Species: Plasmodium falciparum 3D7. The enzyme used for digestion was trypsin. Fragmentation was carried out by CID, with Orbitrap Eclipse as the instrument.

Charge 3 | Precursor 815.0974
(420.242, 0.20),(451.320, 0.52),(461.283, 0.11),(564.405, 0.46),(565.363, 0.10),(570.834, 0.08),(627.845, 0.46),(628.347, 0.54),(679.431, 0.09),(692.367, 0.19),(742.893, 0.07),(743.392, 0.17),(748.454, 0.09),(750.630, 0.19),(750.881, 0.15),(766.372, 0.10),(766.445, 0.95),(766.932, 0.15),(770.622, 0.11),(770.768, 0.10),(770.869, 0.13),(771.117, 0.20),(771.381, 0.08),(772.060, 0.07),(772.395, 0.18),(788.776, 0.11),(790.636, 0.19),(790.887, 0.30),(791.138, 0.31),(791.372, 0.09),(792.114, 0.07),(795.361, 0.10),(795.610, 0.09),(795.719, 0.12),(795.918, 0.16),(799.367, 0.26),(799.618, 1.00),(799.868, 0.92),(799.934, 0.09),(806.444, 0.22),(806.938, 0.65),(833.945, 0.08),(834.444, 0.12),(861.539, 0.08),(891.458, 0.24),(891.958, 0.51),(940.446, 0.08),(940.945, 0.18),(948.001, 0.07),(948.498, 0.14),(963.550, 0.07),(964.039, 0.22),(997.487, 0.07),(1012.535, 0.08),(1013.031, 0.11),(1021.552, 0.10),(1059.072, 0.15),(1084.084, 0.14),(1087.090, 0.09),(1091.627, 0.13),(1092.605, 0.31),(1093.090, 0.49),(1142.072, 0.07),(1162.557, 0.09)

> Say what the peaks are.
451.320	y1 +K(+304.21)
564.405	y2 +I
679.431	y3 +D
1012.535	y12(2+)
420.242	b1 +(+304.21)-D
627.845	b6(2+)
692.367	b7(2+) +E
742.893	b8(2+) +T
940.446	b11(2+) +IS(+79.97)D
748.454	y4-H3PO4
861.539	y5-H3PO4
1091.627	y7-H3PO4
833.945	b10-H3PO4(2+)
891.458	b11-H3PO4(2+)
948.001	b12-H3PO4(2+)
628.347	b6(2+) 13C
834.444	b10-H3PO4(2+) 13C
940.945	b11(2+) 13C
948.498	b12-H3PO4(2+) 13C
1013.031	y12(2+) 13C

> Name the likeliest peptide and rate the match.
(+304.21)-DASK(+304.21)EDETIS(+79.97)DIK(+304.21)
Reliability: near certain
Lower-ranked matches: none

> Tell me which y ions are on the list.
y1, y2, y3 and y12.